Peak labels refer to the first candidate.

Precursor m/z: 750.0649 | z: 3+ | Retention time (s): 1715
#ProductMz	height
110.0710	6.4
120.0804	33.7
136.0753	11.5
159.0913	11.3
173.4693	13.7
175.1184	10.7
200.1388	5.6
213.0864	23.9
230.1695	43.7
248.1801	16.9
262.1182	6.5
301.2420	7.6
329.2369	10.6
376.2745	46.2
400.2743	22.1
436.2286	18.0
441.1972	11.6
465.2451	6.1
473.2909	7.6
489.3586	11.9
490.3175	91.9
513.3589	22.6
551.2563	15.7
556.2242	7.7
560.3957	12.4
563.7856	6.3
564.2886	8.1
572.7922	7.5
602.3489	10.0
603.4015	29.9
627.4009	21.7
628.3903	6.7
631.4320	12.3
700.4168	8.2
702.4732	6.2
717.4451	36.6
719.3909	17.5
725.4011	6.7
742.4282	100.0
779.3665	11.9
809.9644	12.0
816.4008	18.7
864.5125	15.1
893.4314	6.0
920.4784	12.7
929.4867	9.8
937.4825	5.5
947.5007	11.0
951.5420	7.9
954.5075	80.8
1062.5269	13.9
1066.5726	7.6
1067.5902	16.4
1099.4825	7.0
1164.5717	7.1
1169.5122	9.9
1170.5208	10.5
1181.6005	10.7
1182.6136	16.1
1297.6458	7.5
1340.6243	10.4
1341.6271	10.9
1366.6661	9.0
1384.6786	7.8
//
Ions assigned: 376.2745 [y1], 490.3175 [y2], 603.4015 [y3], 717.4451 [y4], 864.5125 [y5], 951.5420 [y6], 1066.5726 [y7], 1181.6005 [y8], 400.2743 [b2], 513.3589 [b3], 627.4009 [b4], 742.4282 [b5], 954.5075 [b7], 1067.5902 [b8], 1182.6136 [b9], 1297.6458 [b10], 1384.6786 [b11], 473.2909 [y2-NH3], 700.4168 [y4-NH3], 1164.5717 [y8-NH3], 725.4011 [b5-NH3], 937.4825 [b7-NH3], 1366.6661 [b11-H2O], 213.0864 [int(DP)], 262.1182 [int(FN)], 441.1972 [int(DPDI)], 556.2242 [int(PDIDN[Deamidated])], 120.0804 [imm. F], 230.1695 [tag ion]
Call: [TMT6plex]-GLINDPDIDN[Deamidated]SFNINK[TMT6plex], probability 0.99
Modifications: a TMT 6/10/11-plex tag on the N-terminus, deamidation on N10 and a TMT 6/10/11-plex tag on K16
Chemical formula: C93[13C]8H160N22[15N]2O33
Calculated mass: 2247.1789 Da
Error: -2.7 ppm
Explained intensity: 65%
Cleavages seen: 13 of 15
Neutral mass: 2247.173 Da
Order not fixed by the main ion series: G1-L2, P6-D7

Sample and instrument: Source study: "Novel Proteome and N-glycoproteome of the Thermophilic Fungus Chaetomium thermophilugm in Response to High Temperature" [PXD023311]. This sample is of Thermochaetoides thermophila origin. The sample: strain: CGMCC 3.17990; material: mycelium; medium: CCM medium; time: 3 days growth; temperature: 30, 50 and 55 °C mixed in one TMT set; fraction: 11. Digested with trypsin. Instrument: Q Exactive Plus (fragmentation by HCD).